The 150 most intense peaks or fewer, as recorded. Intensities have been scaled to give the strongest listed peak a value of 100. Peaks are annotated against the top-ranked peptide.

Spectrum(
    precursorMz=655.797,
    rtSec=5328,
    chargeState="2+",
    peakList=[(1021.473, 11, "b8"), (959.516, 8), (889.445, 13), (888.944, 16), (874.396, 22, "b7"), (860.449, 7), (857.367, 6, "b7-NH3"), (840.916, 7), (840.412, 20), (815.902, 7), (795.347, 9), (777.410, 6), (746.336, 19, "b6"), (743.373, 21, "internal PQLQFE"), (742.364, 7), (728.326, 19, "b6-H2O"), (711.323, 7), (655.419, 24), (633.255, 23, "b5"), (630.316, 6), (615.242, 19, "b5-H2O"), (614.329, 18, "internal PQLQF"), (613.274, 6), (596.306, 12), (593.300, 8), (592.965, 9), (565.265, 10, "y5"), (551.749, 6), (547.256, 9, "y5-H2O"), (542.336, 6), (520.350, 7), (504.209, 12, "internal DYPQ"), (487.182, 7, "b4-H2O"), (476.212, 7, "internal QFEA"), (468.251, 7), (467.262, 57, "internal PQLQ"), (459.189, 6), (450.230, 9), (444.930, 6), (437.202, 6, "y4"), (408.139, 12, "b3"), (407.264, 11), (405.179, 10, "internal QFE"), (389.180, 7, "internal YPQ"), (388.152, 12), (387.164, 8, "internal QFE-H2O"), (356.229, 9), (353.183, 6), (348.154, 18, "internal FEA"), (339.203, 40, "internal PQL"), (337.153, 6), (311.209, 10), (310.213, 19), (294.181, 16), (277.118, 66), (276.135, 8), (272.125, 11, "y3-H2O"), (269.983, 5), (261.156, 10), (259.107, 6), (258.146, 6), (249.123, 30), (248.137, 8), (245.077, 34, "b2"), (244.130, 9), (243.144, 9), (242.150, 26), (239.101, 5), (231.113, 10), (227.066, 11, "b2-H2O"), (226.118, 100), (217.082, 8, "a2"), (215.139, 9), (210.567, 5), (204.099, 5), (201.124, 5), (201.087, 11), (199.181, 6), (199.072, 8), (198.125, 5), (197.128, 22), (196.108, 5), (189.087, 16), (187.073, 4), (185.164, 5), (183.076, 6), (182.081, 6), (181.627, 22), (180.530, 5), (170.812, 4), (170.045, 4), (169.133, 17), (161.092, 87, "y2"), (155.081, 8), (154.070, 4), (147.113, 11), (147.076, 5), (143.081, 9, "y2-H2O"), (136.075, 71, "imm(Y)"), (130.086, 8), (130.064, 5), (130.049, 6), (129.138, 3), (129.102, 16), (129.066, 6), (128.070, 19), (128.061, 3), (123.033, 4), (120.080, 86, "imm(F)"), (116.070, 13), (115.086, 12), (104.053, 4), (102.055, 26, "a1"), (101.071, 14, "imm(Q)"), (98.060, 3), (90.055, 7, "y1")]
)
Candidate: EDYPQLQFEAA (prob. 0.99)
Monoisotopic mass: 1309.5826 Da; Intensity explained: 44%; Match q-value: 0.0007; Observed mass: 1309.579 Da; Residues the ladder does not order: E1-D2, P4-Q5

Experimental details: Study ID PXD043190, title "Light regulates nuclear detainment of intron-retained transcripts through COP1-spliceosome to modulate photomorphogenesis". Species of origin: Arabidopsis thaliana. The sample: genotype: DCS2 overexpression (YFP tag); treatment: immunoprecipitation bait DCS2 (YFP tag). Protein digestion was performed with trypsin. Acquisition details: instrument Orbitrap Fusion, fragmentation HCD.